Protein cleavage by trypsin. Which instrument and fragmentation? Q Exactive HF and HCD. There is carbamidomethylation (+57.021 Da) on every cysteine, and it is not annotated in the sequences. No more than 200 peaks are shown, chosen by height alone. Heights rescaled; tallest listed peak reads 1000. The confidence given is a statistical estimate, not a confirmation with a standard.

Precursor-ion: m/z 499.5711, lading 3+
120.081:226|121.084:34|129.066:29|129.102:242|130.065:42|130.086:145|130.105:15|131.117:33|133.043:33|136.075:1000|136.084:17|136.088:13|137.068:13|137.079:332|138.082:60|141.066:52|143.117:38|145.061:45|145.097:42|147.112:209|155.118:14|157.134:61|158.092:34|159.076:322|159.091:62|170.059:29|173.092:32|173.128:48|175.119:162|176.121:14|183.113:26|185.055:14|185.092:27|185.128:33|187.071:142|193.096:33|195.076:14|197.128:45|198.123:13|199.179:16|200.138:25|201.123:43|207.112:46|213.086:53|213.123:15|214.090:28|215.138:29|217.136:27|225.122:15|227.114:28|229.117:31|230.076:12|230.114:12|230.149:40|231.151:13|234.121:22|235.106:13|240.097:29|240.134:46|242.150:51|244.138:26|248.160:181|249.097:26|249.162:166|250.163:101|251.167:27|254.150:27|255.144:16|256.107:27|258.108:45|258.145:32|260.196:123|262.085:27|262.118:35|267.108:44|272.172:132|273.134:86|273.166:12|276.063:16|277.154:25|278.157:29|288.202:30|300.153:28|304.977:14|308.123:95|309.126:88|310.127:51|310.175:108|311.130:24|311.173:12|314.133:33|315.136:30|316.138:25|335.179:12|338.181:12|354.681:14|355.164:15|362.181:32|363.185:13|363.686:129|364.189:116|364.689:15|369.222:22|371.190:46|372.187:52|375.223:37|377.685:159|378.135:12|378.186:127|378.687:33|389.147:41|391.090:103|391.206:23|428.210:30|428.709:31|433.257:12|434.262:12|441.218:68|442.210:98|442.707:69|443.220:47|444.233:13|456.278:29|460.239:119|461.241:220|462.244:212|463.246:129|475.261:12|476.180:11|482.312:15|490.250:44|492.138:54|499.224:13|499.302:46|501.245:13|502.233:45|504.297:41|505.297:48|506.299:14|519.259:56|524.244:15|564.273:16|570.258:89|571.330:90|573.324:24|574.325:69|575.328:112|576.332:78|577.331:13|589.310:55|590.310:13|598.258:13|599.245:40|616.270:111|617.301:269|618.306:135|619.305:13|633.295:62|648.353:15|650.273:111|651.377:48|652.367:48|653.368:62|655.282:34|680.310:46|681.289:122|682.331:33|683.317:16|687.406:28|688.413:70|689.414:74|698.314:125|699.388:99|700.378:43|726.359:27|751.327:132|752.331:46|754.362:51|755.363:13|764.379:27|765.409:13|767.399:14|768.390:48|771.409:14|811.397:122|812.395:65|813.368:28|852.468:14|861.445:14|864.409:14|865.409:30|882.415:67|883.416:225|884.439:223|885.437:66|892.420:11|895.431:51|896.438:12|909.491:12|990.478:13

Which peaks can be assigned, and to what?
147.11: y1 +K; 260.20: y2 +L; 375.22: y3 +D; 490.25: y4 +D; 751.33: y6 +TC; 864.41: y7 +I; 258.15: b2 +KE; 372.19: b3 +N; 519.26: b4 +F; 633.30: b5 +N; 129.10: y1-H2O; 130.09: y1-NH3; 240.13: b2-H2O; 355.16: b3-NH3; 501.25: b4-H2O; 502.23: b4-NH3; 616.27: b5-NH3; 230.15: a2; 120.08: immonium F; 133.04: immonium C(cam); 121.08: immonium F M+1; 130.11: y1-H2O M+1; 231.15: a2 M+1; 752.33: y6 M+1

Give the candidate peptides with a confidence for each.
1) KENFNITCDDLK - 99%

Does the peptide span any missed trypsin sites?
Cleavage was missed after K1, for a total of 1.